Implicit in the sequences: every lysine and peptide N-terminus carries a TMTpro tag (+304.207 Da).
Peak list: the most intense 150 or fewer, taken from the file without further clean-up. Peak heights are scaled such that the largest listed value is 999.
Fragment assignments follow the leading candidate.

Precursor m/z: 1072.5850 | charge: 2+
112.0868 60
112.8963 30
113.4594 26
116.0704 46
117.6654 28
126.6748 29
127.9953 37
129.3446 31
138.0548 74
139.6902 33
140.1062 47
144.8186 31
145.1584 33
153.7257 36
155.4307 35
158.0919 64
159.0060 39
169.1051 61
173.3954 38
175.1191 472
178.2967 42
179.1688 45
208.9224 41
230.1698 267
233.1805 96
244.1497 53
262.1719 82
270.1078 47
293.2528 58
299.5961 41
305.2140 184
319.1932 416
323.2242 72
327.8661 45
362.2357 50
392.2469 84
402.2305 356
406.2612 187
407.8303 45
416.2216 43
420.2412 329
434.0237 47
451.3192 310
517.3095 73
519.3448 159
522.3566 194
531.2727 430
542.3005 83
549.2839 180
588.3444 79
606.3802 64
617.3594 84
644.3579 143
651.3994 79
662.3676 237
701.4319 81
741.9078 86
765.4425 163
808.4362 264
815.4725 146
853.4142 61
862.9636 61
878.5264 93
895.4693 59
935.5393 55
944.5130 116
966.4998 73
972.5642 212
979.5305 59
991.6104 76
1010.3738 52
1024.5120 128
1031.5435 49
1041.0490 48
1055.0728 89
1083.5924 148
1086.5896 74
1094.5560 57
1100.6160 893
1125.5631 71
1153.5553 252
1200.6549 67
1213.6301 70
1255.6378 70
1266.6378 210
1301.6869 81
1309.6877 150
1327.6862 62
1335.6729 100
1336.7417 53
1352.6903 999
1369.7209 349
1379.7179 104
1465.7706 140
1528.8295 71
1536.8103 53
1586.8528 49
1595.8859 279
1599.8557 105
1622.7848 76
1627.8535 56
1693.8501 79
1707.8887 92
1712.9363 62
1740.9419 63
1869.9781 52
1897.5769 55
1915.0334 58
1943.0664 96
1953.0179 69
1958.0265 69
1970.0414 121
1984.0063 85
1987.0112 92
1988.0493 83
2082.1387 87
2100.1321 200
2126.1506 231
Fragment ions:
y1	451.3192
y2	522.3566
y3	651.3994
y4	765.4425
y5	878.5264
y6	991.6104
b1	406.2612
b2	519.3448
b3	606.3802
b5	808.4362
b6	895.4693
b7	1024.5120
b8	1153.5553
b9	1266.6378
b10	1379.7179
b13	1693.8501
a8	1125.5631
whole tag	305.2140
Sequence: TLSSDSEELLNEAK - 99%
Mods: only the fixed ones
Error: +2.3 ppm
Explained intensity: 19%
Bonds covered: 12 of 13
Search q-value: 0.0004
Protein: Laminin subunit alpha-3 (Lama3, Q61789)
Neutral mass: 2143.155 Da

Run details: Derived from Mus musculus. Conditions of this sample: strain: C57BL/6J; genotype: wild type; mixed in run: ages 6, 15, 24 and 30 months. Digestion of the proteins employed trypsin. Mass spectrometer used: Orbitrap Fusion Lumos.